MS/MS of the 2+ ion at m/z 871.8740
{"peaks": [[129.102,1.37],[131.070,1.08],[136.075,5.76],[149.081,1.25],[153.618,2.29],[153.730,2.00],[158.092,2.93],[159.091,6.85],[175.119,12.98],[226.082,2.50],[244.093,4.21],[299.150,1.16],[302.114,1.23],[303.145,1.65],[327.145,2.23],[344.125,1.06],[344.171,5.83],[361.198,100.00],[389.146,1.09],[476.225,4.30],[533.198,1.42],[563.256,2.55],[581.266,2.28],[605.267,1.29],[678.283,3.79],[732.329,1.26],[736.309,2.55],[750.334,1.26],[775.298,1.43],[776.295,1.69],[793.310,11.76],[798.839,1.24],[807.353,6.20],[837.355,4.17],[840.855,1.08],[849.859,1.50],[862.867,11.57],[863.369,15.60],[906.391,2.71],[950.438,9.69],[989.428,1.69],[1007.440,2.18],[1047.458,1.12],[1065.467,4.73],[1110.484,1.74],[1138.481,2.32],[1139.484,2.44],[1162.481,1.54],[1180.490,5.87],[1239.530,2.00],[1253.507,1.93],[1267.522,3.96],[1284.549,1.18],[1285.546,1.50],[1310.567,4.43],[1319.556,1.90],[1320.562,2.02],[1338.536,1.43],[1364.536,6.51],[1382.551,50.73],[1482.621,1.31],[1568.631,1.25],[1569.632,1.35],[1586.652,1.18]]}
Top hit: ENYRDDLTMEDWR 0.99
Modifications: none; Intensity explained: 90%; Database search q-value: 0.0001; Precursor neutral mass: 1741.733 Da; Residues the ladder does not order: Y3-R4
Fragment ions:
| m/z | ion |
|---|---|
| 361.20 | y2 |
| 1382.55 | b11 |
| 863.37 | parent-NH3²⁺ |
| 175.12 | y1 |
| 793.31 | b6 |
| 862.87 | parent-H2O²⁺ |
| 950.44 | y7 |
| 159.09 | immonium W |
| 1364.54 | b11-H2O |
| 807.35 | y12²⁺ |
| 1180.49 | y9 |
| 344.17 | y2-NH3 |
| 136.08 | immonium Y |
| 1065.47 | y8 |
| 476.23 | y3 |
| 244.09 | b2 |
| 837.36 | y6 |
| 1267.52 | b10 |
| 678.28 | b5 |
| 158.09 | y1-NH3 |
| 906.39 | b7 |
| 563.26 | b4 |
| 736.31 | y5 |
| 226.08 | b2-H2O |
| 1139.48 | b9 13C |
| 1138.48 | b9 |
| 1007.44 | b8 |
| 1320.56 | y10-NH3 13C |
| 1239.53 | a10 |
| 1319.56 | y10-NH3 |
| 1110.48 | a9 |
| 989.43 | b8-H2O |
| 1162.48 | y9-H2O |
| 775.30 | b6-H2O |
| 1569.63 | b12 13C |
| 1482.62 | y11-NH3 |
| 605.27 | y4 |
| 750.33 | y11²⁺ |
| 1568.63 | b12 |
| 798.84 | y12-NH3²⁺ |
| 302.11 | int DW |
| 1047.46 | y8-H2O |
| 389.15 | b3-H2O |

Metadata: This one is from Marchantia polymorpha. Protein cleavage by trypsin. Setup: Orbitrap Exploris 480, HCD.